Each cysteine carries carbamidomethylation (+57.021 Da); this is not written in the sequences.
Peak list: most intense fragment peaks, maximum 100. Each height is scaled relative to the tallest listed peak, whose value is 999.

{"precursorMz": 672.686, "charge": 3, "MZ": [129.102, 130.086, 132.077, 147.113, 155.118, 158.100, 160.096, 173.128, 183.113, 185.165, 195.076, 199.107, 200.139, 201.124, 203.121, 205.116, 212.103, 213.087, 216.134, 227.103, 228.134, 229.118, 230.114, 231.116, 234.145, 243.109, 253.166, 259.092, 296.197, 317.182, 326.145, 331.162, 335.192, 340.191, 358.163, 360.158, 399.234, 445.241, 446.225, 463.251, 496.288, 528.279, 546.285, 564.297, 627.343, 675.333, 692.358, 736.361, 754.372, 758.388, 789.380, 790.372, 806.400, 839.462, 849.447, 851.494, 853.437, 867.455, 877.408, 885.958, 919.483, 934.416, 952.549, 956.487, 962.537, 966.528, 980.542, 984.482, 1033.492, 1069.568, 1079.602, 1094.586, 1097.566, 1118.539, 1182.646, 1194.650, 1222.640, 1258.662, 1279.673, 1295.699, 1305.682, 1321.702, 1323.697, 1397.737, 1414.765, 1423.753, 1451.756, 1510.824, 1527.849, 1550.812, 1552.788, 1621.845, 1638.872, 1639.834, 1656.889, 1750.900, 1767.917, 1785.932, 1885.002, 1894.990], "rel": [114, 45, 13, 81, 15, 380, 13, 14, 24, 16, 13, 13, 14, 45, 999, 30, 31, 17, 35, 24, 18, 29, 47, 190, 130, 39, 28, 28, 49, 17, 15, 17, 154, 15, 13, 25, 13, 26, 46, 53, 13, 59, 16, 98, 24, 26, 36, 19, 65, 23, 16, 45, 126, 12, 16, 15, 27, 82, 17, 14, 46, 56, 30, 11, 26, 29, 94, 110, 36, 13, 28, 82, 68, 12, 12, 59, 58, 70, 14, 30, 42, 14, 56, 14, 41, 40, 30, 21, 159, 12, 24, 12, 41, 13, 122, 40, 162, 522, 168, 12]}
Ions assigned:
147.113: y1
234.145: y2
335.192: y3
463.251: y4
564.297: y5
692.358: y6
806.400: y7
919.483: y8
1258.662: y11
1414.765: y12
1527.849: y13
1656.889: y14
1785.932: y15
1885.002: y16
231.116: b2
360.158: b3
758.388: b6
984.482: b8
1097.566: b9
129.102: y1-18
130.086: y1-17
216.134: y2-18
317.182: y3-18
445.241: y4-18
446.225: y4-17
546.285: y5-18
675.333: y6-17
789.380: y7-17
1397.737: y12-17
1510.824: y13-17
1638.872: y14-18
1767.917: y15-18
203.121: a2
956.487: a8
1069.568: a9
199.107: internal PE-28
200.139: internal IN-28
201.124: internal VE-28
212.103: internal QT-18
227.103: internal PE
228.134: internal IN
229.118: internal VE
230.114: internal QT
243.109: internal NQ
259.092: internal EE
331.162: internal TQT
358.163: internal VEE
399.234: internal ELR
496.288: internal ELRP
528.279: internal EELR
Top candidate: MVEELRPEIINQTQTSK, probability 0.99
Elemental formula: C85H146N24O30S | Theoretical neutral mass: 2015.0357 Da | Matched intensity: 70% | Bond coverage: 15 of 16 | Protein: Small ribosomal subunit protein RACK1 (LOC118272196, A0A2H1WAA4) | Location: 266-282 | Taxon: Spodoptera frugiperda | Order not fixed by the main ion series: P7-E8

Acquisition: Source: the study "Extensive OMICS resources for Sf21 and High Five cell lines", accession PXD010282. Species listed for the study: Spodoptera frugiperda and Trichoplusia ni. The proteins were cleaved with trypsin. Fragments with a clear isotope pattern were recalculated as singly charged ions.